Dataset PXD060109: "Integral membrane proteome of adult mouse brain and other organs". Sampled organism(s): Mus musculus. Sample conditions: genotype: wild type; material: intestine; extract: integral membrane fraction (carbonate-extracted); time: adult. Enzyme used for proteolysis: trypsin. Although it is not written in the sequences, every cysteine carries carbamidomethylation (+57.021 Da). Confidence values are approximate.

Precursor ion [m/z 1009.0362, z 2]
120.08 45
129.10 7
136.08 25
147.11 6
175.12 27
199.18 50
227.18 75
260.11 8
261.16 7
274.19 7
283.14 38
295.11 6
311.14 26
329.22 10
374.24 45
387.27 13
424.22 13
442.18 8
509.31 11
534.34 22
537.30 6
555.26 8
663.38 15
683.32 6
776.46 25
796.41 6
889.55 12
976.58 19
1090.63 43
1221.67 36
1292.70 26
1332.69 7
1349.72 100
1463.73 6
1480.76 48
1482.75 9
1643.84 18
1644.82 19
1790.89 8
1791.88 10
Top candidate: LIFYMGAMNSILEFLVR
Conf.: 0.99
Other possibilities: none found
Modifications: none
Monoisotopic mass: 2016.0577 Da
Mass error: +0.1 ppm
Share of listed intensity explained: 93%
Bonds covered: 15 of 16
Source protein: Large neutral amino acids transporter small subunit 4 (Slc43a2, Q8CGA3)
Position in protein: 338-354
Protein's organism: Mus musculus
Measured neutral mass: 2016.058 Da
Residues whose order the peaks leave open: none
Explained peaks:
120.08  immonium F
136.08  immonium Y
175.12  y1
199.18  a2
227.18  b2
260.11  internal MGA
261.16  internal IF
274.19  y2
283.14  internal FY-CO
295.11  internal YM
311.14  internal FY
374.24  b3
387.27  y3
424.22  internal IFY
442.18  internal FYM
509.31  a4
534.34  y4
537.30  b4
555.26  internal IFYM
663.38  y5
776.46  y6
796.41  b7
889.55  y7
976.58  y8
1090.63  y9
1221.67  y10
1292.70  y11
1332.69  y12-NH3
1349.72  y12
1463.73  y13-NH3
1480.76  y13
1643.84  y14
1790.89  y15
1791.88  y15 M+1